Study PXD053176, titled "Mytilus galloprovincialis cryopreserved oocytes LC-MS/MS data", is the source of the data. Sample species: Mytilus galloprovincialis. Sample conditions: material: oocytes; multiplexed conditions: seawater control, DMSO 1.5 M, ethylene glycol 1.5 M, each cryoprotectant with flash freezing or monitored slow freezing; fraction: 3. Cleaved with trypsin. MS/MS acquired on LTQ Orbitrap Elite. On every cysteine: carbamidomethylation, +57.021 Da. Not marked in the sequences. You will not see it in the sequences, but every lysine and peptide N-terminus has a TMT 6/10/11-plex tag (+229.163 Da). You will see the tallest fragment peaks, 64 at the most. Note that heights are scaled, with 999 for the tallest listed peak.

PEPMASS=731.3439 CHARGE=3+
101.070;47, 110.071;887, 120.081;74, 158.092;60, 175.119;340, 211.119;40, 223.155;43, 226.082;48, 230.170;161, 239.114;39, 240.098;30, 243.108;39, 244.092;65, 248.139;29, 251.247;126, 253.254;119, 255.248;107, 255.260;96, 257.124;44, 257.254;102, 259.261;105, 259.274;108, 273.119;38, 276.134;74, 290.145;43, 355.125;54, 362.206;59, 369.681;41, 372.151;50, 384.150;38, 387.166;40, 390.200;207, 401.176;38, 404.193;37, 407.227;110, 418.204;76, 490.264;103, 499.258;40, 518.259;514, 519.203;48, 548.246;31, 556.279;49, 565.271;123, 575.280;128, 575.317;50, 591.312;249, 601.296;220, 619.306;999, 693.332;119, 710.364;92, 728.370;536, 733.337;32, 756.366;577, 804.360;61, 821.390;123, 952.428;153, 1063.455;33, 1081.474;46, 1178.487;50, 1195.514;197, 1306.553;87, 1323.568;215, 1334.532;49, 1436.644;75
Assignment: CQTHIQNEMQQFQDR (confident, 99%)
PTMs: only the fixed ones
Formula: C87[13C]4H143N28[15N]O30S2
Calculated mass: 2191.0102 Da
Bonds covered: 14 of 14
Neutral mass: 2191.010 Da
Peak labels: 101.070 [imm Q], 110.071 [imm H], 120.081 [imm F], 158.092 [y1-NH3], 175.119 [y1], 211.119 [int TH-CO], 226.082 [int NE-H2O], 230.170 [tag ion], 239.114 [int TH], 243.108 [int QN], 244.092 [int NE], 248.139 [int QF-CO], 257.124 [int QQ], 273.119 [y2-NH3], 276.134 [int QF], 290.145 [y2], 362.206 [a1], 369.681 [b4-H2O++], 372.151 [int QNE], 390.200 [b1], 401.176 [y3-NH3], 404.193 [int QQF], 418.204 [y3], 490.264 [a2], 499.258 [b6++], 518.259 [b2], 548.246 [y4-NH3], 556.279 [b7++], 565.271 [y4], 591.312 [a3], 601.296 [b3-H2O], 619.306 [b3], 693.332 [y5], 728.370 [a4], 756.366 [b4], 804.360 [y6-NH3], 821.390 [y6], 952.428 [y7], 1063.455 [y8-H2O], 1081.474 [y8], 1178.487 [y9-NH3], 1195.514 [y9], 1306.553 [y10-NH3], 1323.568 [y10]